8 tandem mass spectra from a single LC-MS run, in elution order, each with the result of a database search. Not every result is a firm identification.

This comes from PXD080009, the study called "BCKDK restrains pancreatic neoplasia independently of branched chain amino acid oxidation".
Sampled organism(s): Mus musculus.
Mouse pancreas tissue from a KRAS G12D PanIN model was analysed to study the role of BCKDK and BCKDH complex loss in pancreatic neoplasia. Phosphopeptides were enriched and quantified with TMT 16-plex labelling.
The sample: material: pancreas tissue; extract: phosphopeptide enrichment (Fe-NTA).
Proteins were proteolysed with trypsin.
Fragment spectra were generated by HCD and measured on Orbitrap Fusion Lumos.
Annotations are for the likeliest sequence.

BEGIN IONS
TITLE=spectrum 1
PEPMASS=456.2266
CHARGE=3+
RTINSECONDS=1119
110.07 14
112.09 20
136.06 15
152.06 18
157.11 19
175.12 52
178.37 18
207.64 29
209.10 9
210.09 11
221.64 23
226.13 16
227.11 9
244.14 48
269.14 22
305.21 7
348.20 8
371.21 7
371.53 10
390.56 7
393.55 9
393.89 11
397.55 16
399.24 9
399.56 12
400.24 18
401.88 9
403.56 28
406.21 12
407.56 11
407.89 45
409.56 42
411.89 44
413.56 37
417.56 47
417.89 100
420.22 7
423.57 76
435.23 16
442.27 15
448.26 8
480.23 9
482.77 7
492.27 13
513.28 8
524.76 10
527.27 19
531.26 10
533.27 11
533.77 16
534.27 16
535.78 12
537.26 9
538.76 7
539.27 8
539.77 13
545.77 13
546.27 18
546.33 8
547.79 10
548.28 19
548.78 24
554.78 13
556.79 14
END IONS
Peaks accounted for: nothing assigned
Proposed sequence: none found

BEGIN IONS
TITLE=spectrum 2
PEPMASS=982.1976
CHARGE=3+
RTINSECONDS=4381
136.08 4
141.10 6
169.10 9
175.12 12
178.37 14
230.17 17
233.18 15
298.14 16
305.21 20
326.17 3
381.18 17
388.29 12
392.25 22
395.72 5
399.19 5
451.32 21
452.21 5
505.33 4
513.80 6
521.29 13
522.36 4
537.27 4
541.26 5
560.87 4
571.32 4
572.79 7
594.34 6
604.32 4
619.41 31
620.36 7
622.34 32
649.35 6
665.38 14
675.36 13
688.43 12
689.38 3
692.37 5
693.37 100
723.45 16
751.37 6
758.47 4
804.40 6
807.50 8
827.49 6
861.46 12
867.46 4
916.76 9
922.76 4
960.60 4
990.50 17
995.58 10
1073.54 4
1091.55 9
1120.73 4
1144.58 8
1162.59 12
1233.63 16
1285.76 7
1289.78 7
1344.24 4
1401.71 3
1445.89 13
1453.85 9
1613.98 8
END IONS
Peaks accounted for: 451.32 -> y1+, 522.36 -> y2+, 619.41 -> y3+, 392.25 -> b1+, 521.29 -> b2+, 622.34 -> b3+, 693.37 -> b4+, 861.46 -> b6+, 990.50 -> b7+, 1091.55 -> b8+, 1162.59 -> b9+, 1233.63 -> b10+, 1401.71 -> b12+, 505.33 -> y2-NH3+, 688.43 -> y4-H3PO4+, 1120.73 -> y5-H3PO4+, 560.87 -> y5-H3PO4++, 665.38 -> y6-H2O++, 1445.89 -> y8-H3PO4+, 723.45 -> y8-H3PO4++, 1613.98 -> y10-H3PO4+, 807.50 -> y10-H3PO4++, 604.32 -> b3-H2O+, 675.36 -> b4-H2O+, 1073.54 -> b8-H2O+, 1144.58 -> b9-H2O+, 594.34 -> a3+, 141.10 -> internal-AP-CO, 169.10 -> internal-AP, 298.14 -> internal-PAE, 326.17 -> internal-PVE, 399.19 -> internal-ETAP, 541.26 -> internal-PAETAA, 758.47 -> internal-PVEK(tmtpro), 305.21 -> tag ion
Proposed sequence: (tmtpro)-SETAPAETAAPAPVEK(tmtpro)S(ph)PAK(tmtpro)
Confidence in the match: 99%
Residues whose order the peaks leave open: P5-A6, P11-A12, P13-S17

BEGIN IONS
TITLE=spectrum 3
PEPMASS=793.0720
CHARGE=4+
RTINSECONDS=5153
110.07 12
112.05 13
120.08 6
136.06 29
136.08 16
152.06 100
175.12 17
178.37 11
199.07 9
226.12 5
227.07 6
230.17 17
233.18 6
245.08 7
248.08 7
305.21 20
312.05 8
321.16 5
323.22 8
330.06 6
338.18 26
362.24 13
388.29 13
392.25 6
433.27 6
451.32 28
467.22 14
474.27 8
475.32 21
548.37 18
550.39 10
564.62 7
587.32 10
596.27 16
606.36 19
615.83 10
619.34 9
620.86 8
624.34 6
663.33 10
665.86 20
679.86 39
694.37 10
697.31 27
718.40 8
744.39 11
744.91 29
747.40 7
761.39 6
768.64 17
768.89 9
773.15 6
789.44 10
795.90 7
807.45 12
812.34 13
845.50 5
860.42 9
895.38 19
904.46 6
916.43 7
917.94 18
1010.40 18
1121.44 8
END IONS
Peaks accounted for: 175.12 -> y1+, 338.18 -> y2+, 467.22 -> y3+, 596.27 -> y4+, 697.31 -> y5+, 812.34 -> y6+, 362.24 -> b1+, 475.32 -> b2+, 606.36 -> b3+, 474.27 -> b7++, 587.32 -> b9++, 615.83 -> b10++, 679.86 -> b11++, 761.39 -> b12++, 321.16 -> y2-NH3+, 895.38 -> y7-H3PO4+, 1010.40 -> y8-H3PO4+, 795.90 -> b13-H3PO4++, 860.42 -> b14-H3PO4++, 917.94 -> b15-H3PO4++, 136.08 -> immonium Y, 305.21 -> tag ion
Proposed sequence: (tmtpro)-GLMAGGRPEGQYS(ph)EDEDT(ph)DTEEYR
Confidence in the match: 99%
Residues whose order the peaks leave open: A4-R7, P8-E9, S13-T18

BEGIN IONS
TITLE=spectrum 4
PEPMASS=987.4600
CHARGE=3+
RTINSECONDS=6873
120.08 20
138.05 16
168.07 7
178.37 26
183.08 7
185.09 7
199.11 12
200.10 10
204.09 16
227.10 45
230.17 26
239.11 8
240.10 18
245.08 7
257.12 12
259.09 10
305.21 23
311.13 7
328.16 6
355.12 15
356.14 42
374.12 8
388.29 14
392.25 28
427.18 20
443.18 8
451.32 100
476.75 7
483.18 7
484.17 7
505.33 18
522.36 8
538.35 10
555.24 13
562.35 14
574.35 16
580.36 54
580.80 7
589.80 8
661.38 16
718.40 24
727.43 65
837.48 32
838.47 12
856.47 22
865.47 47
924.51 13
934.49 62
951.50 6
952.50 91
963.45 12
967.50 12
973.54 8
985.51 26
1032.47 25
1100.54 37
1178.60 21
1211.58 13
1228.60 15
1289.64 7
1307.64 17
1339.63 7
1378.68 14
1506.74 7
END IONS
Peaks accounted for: 451.32 -> y1+, 580.36 -> y2+, 727.43 -> y3+, 856.47 -> y4+, 985.51 -> y5+, 1100.54 -> y6+, 1228.60 -> y7+, 392.25 -> b1+, 505.33 -> b2+, 963.45 -> b6+, 562.35 -> y2-H2O+, 967.50 -> y5-H2O+, 1211.58 -> y7-NH3+, 1339.63 -> y8-NH3+, 574.35 -> b3-H3PO4+, 661.38 -> b4-H3PO4+, 718.40 -> b5-H3PO4+, 865.47 -> b6-H3PO4+, 952.50 -> b7-H3PO4+, 1032.47 -> b7-H2O+, 1178.60 -> b9-H3PO4+, 1307.64 -> b10-H3PO4+, 1378.68 -> b11-H3PO4+, 1506.74 -> b12-H3PO4+, 185.09 -> internal-SP, 199.11 -> internal-PE-CO, 200.10 -> internal-AQ, 227.10 -> internal-PE, 245.08 -> internal-DE, 257.12 -> internal-QQ, 259.09 -> internal-EE, 328.16 -> internal-AQQ, 356.14 -> internal-PEE, 374.12 -> internal-DEE, 427.18 -> internal-PEEA, 443.18 -> internal-SPEE, 555.24 -> internal-PEEAQ, 120.08 -> immonium F, 305.21 -> tag ion
Proposed sequence: (tmtpro)-SLS(ph)SGFSPEEAQQQDEEFEK(tmtpro)
Confidence in the match: 70%
Could also be: (tmtpro)-SLSS(ph)GFSPEEAQQQDEEFEK(tmtpro) - 30%
The site of the modification is ambiguous.

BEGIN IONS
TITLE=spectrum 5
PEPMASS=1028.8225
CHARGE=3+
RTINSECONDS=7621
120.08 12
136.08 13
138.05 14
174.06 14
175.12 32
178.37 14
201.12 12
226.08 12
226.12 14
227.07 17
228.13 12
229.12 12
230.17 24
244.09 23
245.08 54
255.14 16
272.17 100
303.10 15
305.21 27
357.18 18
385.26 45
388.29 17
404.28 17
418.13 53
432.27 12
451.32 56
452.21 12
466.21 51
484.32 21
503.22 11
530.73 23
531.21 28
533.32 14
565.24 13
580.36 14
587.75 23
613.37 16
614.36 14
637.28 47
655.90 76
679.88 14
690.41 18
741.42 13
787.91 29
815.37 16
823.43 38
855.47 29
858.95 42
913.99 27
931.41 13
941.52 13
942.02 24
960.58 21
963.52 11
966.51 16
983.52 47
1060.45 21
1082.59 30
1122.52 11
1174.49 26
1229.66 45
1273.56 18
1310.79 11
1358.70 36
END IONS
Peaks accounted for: 451.32 -> y1+, 432.27 -> y5++, 960.58 -> y6+, 1310.79 -> y9+, 655.90 -> y9++, 174.06 -> b1+, 303.10 -> b2+, 418.13 -> b3+, 531.21 -> b4+, 690.41 -> y10-H3PO4++, 913.99 -> y15-H3PO4++, 963.52 -> y16-H3PO4++, 503.22 -> a4+, 357.18 -> internal-IDQ, 120.08 -> immonium F, 305.21 -> tag ion
Proposed sequence: (ac)-MEDIDQSSLVSSSADS(ph)PPRPPPAFK(tmtpro)
Confidence in the match: 85%
Residues whose order the peaks leave open: D5-S16, P17-R19, P21-F24

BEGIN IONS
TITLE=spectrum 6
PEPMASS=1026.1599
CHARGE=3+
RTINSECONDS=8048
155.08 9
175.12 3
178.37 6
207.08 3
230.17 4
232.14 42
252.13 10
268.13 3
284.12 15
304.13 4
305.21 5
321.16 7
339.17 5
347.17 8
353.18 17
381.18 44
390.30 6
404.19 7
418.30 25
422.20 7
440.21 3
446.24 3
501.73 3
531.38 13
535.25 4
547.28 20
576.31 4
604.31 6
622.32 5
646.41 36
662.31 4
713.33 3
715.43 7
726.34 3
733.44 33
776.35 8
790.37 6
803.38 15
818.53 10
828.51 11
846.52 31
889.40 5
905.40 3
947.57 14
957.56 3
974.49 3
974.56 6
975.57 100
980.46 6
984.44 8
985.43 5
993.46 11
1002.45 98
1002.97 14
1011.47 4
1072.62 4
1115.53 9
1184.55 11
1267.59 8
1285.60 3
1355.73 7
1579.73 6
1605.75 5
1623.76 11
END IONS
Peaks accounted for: 175.12 -> y1+, 232.14 -> y2+, 347.17 -> y3+, 446.24 -> y4+, 547.28 -> y5+, 662.31 -> y6+, 776.35 -> y7+, 905.40 -> y8+, 1002.45 -> y9+, 501.73 -> y9++, 1115.53 -> y10+, 418.30 -> b1+, 531.38 -> b2+, 646.41 -> b3+, 733.44 -> b4+, 846.52 -> b5+, 975.57 -> b6+, 1072.62 -> b7+, 1355.73 -> b10+, 984.44 -> y9-H2O+, 985.43 -> y9-NH3+, 1184.55 -> y11-H3PO4+, 1285.60 -> y12-H3PO4+, 1623.76 -> y16-H3PO4+, 715.43 -> b4-H2O+, 828.51 -> b5-H2O+, 957.56 -> b6-H2O+, 390.30 -> a1+, 818.53 -> a5+, 947.57 -> a6+, 155.08 -> internal-PG, 252.13 -> internal-PPG, 284.12 -> internal-PGE, 339.17 -> internal-PGPS, 381.18 -> internal-EPPG, 440.21 -> internal-PGPST, 535.25 -> internal-PPGEPG, 305.21 -> tag ion
Proposed sequence: (tmtpro)-LLDSLEPPGEPGPSTS(ph)IPENDTVDGR
Confidence in the match: 85%
Could also be: (tmtpro)-LLDSLEPPGEPGPST(ph)SIPENDTVDGR - 5%; (tmtpro)-LLDSLEPPGEPGPS(ph)TSIPENDTVDGR - 5%
The site of the modification is ambiguous.
Residues whose order the peaks leave open: P8-E10, P11-S16

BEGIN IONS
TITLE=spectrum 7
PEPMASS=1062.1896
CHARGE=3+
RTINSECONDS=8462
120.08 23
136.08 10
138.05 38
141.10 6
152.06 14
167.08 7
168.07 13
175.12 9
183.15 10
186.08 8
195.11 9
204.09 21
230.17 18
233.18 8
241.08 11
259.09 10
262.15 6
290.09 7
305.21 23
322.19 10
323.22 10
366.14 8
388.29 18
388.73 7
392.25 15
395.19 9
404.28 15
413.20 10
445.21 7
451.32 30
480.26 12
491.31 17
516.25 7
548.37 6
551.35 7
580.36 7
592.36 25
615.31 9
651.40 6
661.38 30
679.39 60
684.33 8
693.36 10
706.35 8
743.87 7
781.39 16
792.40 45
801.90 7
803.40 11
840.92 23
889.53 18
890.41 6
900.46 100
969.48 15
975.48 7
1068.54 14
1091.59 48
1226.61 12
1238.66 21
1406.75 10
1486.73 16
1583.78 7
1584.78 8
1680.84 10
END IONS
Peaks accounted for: 175.12 -> y1+, 262.15 -> y2+, 480.26 -> y4+, 706.35 -> y6+, 803.40 -> y7+, 900.46 -> y8+, 392.25 -> b1+, 491.31 -> b2+, 592.36 -> b3+, 679.39 -> b4+, 889.53 -> b6+, 1091.59 -> b8+, 1238.66 -> b9+, 1406.75 -> b11+, 969.48 -> y9-H3PO4+, 1068.54 -> y10-H3PO4+, 1226.61 -> y12-H3PO4+, 1486.73 -> y14-H3PO4+, 743.87 -> y14-H3PO4++, 1583.78 -> y15-H3PO4+, 792.40 -> y15-H3PO4++, 1680.84 -> y16-H3PO4+, 840.92 -> y16-H3PO4++, 661.38 -> b4-H2O+, 651.40 -> a4+, 195.11 -> internal-PP, 395.19 -> internal-PPEA, 413.20 -> internal-PISD, 445.21 -> internal-PPYS, 516.25 -> internal-PPYSA, 615.31 -> internal-PPYSAV, 120.08 -> immonium F, 136.08 -> immonium Y, 305.21 -> tag ion, 1584.78 -> y15-H3PO4+ 13C
Proposed sequence: (tmtpro)-SVTSPISDFPAPPPYSAVS(ph)PPPEAFSR
Confidence in the match: 99%
Residues whose order the peaks leave open: P5-I6, S7-D8, P10-A11, P12-S19, P22-E23, A24-F25

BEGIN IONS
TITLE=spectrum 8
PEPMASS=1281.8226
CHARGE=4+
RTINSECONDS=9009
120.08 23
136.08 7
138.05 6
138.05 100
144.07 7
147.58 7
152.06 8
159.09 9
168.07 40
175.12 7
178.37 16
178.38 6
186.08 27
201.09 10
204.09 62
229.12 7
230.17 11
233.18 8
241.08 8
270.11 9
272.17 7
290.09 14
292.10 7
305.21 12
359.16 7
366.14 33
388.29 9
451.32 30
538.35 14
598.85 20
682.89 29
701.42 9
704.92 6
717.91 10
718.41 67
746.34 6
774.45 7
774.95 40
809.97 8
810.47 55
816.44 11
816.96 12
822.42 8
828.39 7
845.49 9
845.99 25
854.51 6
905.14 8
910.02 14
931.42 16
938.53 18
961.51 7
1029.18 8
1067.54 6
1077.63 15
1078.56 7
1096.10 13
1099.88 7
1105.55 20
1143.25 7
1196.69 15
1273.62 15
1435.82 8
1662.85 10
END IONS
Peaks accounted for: 451.32 -> y1+, 538.35 -> y2+, 701.42 -> y3+, 816.44 -> y4+, 816.96 -> b9++, 120.08 -> immonium F, 136.08 -> immonium Y, 305.21 -> tag ion
Proposed sequence: (tmtpro)-K(tmtpro)QLGDFFGMSNSYAEC(cam)YPATM(ox)DDMAVDS(ph)DEEVDYSK(tmtpro)
Confidence in the match: 15%
Could also be: (tmtpro)-K(tmtpro)QLGDFFGMSNS(ph)YAEC(cam)YPATM(ox)DDMAVDSDEEVDYSK(tmtpro) - 10%; (tmtpro)-K(tmtpro)QLGDFFGMSNSY(ph)AEC(cam)YPATM(ox)DDMAVDSDEEVDYSK(tmtpro) - 10%; (tmtpro)-K(tmtpro)QLGDFFGMS(ph)NSYAEC(cam)YPATM(ox)DDMAVDSDEEVDYSK(tmtpro) - 5%
The site of the modification is ambiguous.